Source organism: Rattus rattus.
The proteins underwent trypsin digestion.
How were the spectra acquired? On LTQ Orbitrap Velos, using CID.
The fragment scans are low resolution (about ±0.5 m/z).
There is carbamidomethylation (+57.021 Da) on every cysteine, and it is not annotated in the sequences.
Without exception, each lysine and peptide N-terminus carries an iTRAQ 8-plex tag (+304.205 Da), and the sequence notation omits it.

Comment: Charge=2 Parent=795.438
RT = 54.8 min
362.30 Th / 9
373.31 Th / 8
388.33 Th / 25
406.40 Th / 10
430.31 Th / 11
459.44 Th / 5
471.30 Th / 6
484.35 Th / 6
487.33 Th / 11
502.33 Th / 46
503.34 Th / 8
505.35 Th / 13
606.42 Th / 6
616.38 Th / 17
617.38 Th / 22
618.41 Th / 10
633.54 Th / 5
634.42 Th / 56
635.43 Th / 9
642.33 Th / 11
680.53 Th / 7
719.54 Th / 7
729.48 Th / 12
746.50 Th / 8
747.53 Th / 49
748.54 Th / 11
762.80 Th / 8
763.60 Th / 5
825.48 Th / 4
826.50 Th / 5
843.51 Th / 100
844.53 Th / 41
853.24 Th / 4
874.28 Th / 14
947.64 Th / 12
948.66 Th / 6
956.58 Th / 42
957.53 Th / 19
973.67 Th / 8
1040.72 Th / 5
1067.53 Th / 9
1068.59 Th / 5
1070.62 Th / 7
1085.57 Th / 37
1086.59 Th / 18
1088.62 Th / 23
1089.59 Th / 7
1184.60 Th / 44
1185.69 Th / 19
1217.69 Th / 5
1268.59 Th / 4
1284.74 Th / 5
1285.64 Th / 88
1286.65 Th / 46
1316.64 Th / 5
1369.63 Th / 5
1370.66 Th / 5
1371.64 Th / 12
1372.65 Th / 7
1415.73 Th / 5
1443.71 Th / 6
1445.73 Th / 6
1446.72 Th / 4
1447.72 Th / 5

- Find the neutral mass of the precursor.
  1588.861 Da, from (m/z − 1.00728) × 2.

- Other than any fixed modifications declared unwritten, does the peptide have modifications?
  No modifications to list.

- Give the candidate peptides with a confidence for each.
  TVEIPEDEVVR [very strong]

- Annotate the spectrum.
  y3 = 373.31; y4 = 502.33; y5 = 617.38; y6 = 746.50; y7 = 843.51; y8 = 956.58; y9 = 1085.57; y10 = 1184.60; b1 = 406.40; b2 = 505.35; b3 = 634.42; b4 = 747.53; b6 = 973.67; b7 = 1088.62; b8 = 1217.69; b9 = 1316.64; b10 = 1415.73; y4-H2O = 484.35; y7-H2O = 825.48; y9-H2O = 1067.53; b2-H2O = 487.33; b3-H2O = 616.38; b4-H2O = 729.48; b7-H2O = 1070.62; a3 = 606.42; a4 = 719.54; y4 13C = 503.34; y5 13C = 618.41; b3 13C = 635.43; b4 13C = 748.54; y8 13C = 957.53; y9 13C = 1086.59; b7 13C = 1089.59; y10 13C = 1185.69